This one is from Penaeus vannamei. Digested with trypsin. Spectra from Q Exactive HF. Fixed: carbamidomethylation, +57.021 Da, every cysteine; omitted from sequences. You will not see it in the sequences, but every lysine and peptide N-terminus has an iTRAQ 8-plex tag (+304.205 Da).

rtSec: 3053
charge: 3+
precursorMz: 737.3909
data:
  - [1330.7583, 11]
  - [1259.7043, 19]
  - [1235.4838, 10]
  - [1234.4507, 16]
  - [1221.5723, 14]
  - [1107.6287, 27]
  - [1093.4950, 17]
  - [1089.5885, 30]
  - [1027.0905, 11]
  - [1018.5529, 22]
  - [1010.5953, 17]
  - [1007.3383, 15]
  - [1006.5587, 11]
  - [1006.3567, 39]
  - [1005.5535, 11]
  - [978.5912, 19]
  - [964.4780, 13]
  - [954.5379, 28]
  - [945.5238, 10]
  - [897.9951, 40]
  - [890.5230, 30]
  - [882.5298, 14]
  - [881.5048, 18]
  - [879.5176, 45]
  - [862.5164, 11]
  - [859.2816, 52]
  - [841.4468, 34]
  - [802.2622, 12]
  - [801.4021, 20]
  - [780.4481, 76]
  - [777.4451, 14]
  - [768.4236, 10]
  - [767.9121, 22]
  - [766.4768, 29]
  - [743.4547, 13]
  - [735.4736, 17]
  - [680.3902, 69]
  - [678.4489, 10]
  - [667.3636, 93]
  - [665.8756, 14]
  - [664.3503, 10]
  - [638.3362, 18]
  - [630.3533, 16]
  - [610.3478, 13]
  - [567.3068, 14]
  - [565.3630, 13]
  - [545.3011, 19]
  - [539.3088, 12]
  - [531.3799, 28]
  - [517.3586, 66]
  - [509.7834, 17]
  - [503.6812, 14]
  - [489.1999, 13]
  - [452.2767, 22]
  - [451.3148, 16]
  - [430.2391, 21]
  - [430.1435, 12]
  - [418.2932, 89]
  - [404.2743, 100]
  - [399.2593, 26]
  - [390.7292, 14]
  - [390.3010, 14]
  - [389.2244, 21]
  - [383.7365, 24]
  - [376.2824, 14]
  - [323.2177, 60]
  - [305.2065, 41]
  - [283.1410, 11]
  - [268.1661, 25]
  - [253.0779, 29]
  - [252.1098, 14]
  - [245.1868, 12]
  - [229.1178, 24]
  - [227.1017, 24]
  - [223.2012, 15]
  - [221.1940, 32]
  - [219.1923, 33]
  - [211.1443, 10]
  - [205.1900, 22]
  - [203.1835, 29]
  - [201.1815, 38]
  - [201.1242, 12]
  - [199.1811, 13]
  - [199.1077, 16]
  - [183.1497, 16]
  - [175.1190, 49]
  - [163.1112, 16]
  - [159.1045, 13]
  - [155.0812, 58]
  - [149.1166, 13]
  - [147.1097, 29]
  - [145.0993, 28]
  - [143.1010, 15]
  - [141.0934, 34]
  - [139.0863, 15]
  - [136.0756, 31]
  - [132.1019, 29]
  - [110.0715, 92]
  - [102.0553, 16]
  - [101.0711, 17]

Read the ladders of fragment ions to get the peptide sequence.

For the precursor at m/z 737.3909 in charge state 3+, the neutral mass is 2209.151 Da.

y series, read from the C-terminus, starting from water plus a proton (19.018):
y1 175.1190: +156.1012 = R
y 430.2391: +255.1201 = unidentified residues
y 567.3068: +137.0677 = H
y 638.3362: +71.0294 = A
y 801.4021: +163.0659 = Y
y 964.4780: +163.0759 = Y
y 1221.5723: +257.0943 = tentatively C(+57.02) + P, or E + Q, order unknown
Difference between MH+ and the last y ion: 988.59 = unidentified residues

b series (read from the N-terminus; start 1.007, a proton):
b1 452.2767: +451.2694 = F with the terminal +304.21
b2 565.3630: +113.0863 = L/I
b3 680.3902: +115.0272 = D
b4 777.4451: +97.0549 = P
b5 890.5230: +113.0779 = L/I

From b 890.5230, y 1221.5723 and the neutral mass: 99.07 = V

These steps get as far as FLDPLV<gap 257.0943>YYAH<gap 255.1201>R, leaving the gaps open. Any L could be I.

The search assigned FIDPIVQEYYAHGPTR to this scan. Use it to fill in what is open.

- QE: calculated 257.101, observed 257.0943
- GPT: calculated 255.122, observed 255.1201
Peptide mass: 2209.147 Da (calculated).

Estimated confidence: very high, 99%
Peak assignments:
175.1190	y1
430.2391	y4
567.3068	y5
638.3362	y6
801.4021	y7
964.4780	y8
1093.4950	y9
1221.5723	y10
452.2767	b1
565.3630	b2
680.3902	b3
777.4451	b4
890.5230	b5
101.0711	imm(Q)
102.0553	imm(E)
110.0715	imm(H)
136.0756	imm(Y)